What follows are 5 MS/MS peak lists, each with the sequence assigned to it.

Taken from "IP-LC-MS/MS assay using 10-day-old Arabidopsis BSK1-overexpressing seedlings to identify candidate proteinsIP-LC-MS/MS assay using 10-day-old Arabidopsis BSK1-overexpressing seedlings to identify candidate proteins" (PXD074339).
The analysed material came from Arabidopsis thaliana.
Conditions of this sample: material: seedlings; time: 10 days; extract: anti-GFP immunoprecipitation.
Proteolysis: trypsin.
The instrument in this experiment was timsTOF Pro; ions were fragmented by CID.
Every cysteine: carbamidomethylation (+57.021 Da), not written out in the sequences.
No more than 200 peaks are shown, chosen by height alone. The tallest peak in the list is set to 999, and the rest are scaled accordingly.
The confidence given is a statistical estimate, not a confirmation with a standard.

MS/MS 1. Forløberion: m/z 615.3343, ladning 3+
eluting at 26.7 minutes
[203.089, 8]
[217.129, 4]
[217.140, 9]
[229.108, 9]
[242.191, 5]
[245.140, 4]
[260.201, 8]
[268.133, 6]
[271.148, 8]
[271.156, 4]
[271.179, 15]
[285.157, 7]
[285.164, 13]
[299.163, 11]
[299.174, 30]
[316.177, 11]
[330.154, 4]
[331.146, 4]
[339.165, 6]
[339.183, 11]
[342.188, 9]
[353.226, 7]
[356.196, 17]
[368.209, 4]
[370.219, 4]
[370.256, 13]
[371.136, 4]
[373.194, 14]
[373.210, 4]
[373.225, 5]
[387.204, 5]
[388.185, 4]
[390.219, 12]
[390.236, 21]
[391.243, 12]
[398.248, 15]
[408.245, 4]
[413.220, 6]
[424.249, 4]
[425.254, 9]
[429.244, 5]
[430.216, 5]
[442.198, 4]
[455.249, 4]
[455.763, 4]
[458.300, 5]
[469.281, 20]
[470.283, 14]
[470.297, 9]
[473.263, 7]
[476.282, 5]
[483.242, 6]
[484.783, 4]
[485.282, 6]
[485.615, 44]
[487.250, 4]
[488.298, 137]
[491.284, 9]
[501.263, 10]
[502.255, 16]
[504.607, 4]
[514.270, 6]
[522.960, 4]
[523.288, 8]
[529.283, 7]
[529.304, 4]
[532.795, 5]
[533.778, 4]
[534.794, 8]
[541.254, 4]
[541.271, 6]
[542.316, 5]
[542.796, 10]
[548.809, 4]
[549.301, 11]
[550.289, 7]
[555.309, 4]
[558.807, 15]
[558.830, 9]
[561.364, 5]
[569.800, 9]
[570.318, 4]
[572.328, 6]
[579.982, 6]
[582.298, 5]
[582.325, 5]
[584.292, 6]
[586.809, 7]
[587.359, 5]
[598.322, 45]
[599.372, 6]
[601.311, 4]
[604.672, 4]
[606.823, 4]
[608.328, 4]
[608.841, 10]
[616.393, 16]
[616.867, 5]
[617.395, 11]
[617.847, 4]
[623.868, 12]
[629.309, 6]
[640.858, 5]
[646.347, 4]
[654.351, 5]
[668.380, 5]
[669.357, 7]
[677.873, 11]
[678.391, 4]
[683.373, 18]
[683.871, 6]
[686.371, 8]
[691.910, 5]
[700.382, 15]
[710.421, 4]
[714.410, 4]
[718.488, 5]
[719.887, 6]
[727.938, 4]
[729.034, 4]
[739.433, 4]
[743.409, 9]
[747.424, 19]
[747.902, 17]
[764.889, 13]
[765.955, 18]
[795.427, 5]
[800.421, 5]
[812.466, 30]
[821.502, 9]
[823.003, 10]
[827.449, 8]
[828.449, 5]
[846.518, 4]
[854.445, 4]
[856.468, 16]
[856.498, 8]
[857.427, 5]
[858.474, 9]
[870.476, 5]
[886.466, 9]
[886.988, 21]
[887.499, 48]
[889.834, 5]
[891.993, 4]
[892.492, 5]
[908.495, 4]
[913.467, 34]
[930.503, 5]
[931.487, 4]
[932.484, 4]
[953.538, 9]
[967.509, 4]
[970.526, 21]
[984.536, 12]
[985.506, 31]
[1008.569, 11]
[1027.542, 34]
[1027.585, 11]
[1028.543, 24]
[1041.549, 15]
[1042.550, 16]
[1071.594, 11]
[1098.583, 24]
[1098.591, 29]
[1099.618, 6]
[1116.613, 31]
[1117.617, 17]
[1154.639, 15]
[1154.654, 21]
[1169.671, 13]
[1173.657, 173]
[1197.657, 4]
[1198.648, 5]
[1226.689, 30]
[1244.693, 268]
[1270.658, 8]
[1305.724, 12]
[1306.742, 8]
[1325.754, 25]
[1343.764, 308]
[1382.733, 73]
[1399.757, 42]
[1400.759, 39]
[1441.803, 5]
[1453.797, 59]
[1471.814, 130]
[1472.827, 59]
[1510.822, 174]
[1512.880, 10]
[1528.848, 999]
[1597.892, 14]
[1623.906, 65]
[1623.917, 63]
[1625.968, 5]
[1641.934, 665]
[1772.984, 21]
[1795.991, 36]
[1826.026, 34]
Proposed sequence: AMIGQVAGGGRTEKPMLK
Estimated probability: 0.99
Other contenders: none
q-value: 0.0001
Order taken from the database: G9-T12, E13-K14, P15-M16, L17-K18
Peak annotations: b2 (203.089), y2-H2O (242.191), y2 (260.201), internal-GGR (271.156), internal-GQV (285.157), internal-IGQ (299.174), b3 (316.177), internal-PML (342.188), internal-GQVA (356.196), b4 (373.194), y6^2 (373.225), internal-RTE (387.204), internal-MIGQ (430.216), y4-H2O (470.283), a5 (473.263), b5-H2O (483.242), y4 (488.298), b5 (501.263), b12^2 (550.289), y10^2 (558.830), b6-H2O (582.325), y5-NH3 (599.372), y16-H2O^2 (812.466), y17^2 (886.988), y10-NH3 (1099.618), y10 (1116.613), y10 isotope (1117.617), y11 (1173.657), y12-H2O (1226.689), y12 (1244.693), y13-H2O (1325.754), y13 (1343.764), y14-H2O (1453.797), y14 (1471.814), y14 isotope (1472.827), y15-H2O (1510.822), y15 (1528.848), y16-H2O (1623.906), y16 (1641.934), y17 (1772.984)

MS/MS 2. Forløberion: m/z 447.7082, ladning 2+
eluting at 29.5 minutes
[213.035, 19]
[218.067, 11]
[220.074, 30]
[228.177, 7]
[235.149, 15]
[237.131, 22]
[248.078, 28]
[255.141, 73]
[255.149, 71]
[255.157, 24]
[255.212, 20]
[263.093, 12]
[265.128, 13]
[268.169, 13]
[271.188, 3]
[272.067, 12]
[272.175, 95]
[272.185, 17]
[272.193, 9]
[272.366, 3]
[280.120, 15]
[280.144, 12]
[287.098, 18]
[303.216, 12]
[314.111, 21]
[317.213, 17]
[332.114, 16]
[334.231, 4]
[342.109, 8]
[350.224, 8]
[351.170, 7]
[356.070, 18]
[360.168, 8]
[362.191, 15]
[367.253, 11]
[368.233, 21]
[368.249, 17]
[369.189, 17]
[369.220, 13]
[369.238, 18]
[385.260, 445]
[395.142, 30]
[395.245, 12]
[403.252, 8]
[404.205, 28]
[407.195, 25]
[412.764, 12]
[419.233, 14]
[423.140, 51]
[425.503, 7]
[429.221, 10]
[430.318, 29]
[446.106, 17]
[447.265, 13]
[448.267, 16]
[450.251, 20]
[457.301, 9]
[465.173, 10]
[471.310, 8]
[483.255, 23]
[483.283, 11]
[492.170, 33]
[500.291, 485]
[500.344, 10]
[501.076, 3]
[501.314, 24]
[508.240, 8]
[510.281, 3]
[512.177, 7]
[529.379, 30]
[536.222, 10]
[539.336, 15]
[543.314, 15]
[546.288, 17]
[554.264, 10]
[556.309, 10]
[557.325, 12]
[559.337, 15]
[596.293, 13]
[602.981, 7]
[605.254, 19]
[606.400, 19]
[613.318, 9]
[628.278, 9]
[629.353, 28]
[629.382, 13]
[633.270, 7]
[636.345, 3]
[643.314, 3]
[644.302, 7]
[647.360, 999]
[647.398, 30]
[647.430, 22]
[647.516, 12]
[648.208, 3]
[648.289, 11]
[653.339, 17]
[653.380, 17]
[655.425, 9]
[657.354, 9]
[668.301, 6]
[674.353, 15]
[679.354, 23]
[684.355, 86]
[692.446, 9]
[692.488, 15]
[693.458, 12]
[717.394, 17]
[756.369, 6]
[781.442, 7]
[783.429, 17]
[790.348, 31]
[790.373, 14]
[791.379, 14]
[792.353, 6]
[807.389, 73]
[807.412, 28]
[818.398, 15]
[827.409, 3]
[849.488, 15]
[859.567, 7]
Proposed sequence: SCFDLPR
Estimated probability: 0.99
Other contenders: none
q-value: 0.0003
Order taken from the database: P6-R7
Peak annotations: y2-NH3 (255.149), y2 (272.175), y3-NH3 (368.233), y3 (385.260), b3 (395.142), internal-CFD (423.140), y4 (500.291), internal-CFDL (536.222), y5-H2O (629.353), y5 (647.360), y6 (807.389)

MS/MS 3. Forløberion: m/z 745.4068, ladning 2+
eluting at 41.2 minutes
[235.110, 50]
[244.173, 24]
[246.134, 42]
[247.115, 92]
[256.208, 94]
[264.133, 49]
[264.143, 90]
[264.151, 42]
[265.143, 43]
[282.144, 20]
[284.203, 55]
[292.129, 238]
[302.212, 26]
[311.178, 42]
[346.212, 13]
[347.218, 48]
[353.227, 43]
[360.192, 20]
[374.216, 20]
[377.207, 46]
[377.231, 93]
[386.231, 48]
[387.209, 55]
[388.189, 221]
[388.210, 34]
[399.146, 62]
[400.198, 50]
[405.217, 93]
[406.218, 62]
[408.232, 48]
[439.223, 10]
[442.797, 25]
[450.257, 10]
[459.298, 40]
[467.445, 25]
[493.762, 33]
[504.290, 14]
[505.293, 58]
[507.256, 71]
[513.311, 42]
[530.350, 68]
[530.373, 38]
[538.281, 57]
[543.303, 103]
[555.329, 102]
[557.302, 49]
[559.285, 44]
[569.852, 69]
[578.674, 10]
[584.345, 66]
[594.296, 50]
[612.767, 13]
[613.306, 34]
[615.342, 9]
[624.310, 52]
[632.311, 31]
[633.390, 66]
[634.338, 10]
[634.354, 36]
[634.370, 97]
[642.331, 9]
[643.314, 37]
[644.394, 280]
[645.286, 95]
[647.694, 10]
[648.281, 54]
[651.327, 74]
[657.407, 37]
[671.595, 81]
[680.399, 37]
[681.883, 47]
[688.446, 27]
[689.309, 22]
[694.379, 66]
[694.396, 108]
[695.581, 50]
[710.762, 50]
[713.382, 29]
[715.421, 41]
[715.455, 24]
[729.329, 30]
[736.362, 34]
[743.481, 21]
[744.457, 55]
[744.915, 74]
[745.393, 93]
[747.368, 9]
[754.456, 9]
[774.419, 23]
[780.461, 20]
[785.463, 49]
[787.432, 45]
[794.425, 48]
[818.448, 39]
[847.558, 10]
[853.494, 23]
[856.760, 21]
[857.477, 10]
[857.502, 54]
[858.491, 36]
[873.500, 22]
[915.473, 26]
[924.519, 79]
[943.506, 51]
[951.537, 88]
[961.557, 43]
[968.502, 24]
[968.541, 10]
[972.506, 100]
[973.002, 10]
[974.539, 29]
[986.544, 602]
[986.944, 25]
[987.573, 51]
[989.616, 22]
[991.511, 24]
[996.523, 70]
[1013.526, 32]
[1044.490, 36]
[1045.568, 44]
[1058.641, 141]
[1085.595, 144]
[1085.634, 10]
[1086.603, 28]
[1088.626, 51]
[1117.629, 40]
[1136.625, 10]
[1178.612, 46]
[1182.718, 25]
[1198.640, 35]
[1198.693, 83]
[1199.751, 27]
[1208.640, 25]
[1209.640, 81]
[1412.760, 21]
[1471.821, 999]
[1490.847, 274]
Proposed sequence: QYLVENVNALAAGK
Estimated probability: 0.90
Other contenders: none
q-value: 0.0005
Order taken from the database: Q1-Y2, V7-A9, A11-K14
Peak annotations: a2 (264.133), b2 (292.129), y4 (346.212), b3-H2O (387.209), b3-NH3 (388.189), b3 (405.217), y5 (459.298), y10^2 (493.762), b4 (504.290), y6-NH3 (513.311), y11^2 (543.303), b6 (747.368), y9 (857.477), y10-H2O (968.502), y10 (986.544), b9-H2O (1013.526), y11 (1085.595), y11 isotope (1086.603), b11-NH3 (1198.640), y12 (1198.693)

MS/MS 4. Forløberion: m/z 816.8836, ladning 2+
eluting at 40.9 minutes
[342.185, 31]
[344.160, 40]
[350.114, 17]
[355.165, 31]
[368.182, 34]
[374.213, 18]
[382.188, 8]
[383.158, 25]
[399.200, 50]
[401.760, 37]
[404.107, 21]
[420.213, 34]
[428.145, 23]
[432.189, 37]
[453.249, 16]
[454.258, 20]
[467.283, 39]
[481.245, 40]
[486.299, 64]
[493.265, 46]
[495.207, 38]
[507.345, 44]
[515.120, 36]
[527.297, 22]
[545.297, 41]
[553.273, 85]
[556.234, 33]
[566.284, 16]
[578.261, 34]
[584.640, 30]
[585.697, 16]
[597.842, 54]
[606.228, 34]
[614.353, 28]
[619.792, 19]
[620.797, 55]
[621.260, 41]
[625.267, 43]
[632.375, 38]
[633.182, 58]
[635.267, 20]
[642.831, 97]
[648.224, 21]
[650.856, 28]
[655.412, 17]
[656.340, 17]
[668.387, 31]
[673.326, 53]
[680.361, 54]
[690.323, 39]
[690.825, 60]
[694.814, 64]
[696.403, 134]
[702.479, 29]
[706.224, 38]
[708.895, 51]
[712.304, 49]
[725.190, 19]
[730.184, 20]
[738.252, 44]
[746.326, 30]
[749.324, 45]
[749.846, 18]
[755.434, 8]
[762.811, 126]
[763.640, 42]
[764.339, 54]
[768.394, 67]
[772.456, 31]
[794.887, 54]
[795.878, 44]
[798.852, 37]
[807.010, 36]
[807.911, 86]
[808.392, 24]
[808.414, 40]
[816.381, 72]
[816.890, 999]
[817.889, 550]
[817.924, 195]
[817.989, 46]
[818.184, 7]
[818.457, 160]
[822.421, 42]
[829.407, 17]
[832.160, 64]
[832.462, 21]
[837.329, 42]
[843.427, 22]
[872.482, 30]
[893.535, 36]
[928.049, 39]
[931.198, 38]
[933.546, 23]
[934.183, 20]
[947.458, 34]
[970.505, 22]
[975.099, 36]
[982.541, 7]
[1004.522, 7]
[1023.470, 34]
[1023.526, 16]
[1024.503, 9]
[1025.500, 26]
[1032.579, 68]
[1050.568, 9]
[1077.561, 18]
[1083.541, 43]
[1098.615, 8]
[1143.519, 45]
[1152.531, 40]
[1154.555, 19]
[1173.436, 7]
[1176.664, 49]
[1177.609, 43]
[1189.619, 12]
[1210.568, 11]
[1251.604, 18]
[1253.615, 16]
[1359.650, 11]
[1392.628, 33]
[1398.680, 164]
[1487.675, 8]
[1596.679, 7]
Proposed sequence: SFFVEDEERAFEK
Estimated probability: 0.90
Other contenders: none
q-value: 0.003
Order taken from the database: S1-F2, D6-A10, F11-K13
Peak annotations: b3 (382.188), b4 (481.245), y11-H2O^2 (690.825), parent-NH3^2 (808.392), parent^2 (816.890), y8 (1023.470), y9 (1152.531), b10 (1210.568), y10 (1251.604), y11 (1398.680)

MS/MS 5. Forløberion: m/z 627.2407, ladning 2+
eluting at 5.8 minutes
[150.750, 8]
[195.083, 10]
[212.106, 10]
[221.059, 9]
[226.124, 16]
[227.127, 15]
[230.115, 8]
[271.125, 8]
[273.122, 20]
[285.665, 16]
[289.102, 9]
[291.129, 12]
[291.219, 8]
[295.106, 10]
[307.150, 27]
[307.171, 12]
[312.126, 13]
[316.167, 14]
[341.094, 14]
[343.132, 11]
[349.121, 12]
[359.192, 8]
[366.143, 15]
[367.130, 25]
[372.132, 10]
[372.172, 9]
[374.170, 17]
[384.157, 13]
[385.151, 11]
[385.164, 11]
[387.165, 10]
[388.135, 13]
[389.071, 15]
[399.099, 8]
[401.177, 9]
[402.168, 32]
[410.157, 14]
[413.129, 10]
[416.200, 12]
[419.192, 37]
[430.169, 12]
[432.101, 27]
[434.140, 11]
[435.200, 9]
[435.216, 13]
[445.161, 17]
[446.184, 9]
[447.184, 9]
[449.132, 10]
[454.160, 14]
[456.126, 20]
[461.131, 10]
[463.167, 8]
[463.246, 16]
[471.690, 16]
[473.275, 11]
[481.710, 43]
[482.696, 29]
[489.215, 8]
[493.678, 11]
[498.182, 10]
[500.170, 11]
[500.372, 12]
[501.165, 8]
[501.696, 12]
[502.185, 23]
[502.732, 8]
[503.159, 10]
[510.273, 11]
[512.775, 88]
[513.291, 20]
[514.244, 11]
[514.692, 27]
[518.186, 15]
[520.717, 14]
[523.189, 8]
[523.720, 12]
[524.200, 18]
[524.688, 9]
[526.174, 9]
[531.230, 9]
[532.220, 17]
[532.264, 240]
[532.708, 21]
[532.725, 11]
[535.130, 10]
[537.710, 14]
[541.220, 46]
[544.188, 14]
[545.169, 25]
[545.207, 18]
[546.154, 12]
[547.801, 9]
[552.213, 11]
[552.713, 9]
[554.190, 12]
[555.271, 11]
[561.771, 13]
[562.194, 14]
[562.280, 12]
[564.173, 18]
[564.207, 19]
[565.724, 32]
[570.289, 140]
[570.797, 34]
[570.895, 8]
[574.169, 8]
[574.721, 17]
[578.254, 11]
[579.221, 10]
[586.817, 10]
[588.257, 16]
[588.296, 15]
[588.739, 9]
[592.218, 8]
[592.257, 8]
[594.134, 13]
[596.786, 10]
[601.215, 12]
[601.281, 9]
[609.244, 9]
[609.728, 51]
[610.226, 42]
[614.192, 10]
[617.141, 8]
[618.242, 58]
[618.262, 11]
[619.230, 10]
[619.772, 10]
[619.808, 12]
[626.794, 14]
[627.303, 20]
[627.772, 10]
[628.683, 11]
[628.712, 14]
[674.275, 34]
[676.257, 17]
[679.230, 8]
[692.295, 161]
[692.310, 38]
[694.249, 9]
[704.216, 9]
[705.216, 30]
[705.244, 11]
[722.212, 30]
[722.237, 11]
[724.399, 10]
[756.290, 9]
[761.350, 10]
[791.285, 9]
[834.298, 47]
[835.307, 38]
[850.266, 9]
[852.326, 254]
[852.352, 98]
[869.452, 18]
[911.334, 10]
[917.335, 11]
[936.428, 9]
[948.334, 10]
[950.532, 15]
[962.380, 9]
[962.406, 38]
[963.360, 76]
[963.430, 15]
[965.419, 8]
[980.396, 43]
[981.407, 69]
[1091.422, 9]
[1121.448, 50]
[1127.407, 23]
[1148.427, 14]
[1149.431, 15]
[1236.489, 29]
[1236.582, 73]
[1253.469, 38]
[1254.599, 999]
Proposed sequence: DGTQCCPQCK
Estimated probability: 0.90
Other contenders: none
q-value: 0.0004
Order taken from the database: D1-G2, C9-K10
Peak annotations: y2 (307.150), a4 (374.170), b4-H2O (384.157), b4 (402.168), y3 (435.200), internal-QCC (449.132), y8-H2O^2 (532.220), y4 (532.264), y8-NH3^2 (532.708), y8-H2O^2 isotope (532.725), y8^2 (541.220), b5-H2O (544.188), b5-NH3 (545.169), b5 (562.194), parent-H2O^2 (618.242), y5 (692.295), b6-H2O (704.216), b6-NH3 (705.216), b6 (722.212), y6 (852.326), y7-NH3 (963.360), y7 (980.396), y9-NH3 (1121.448)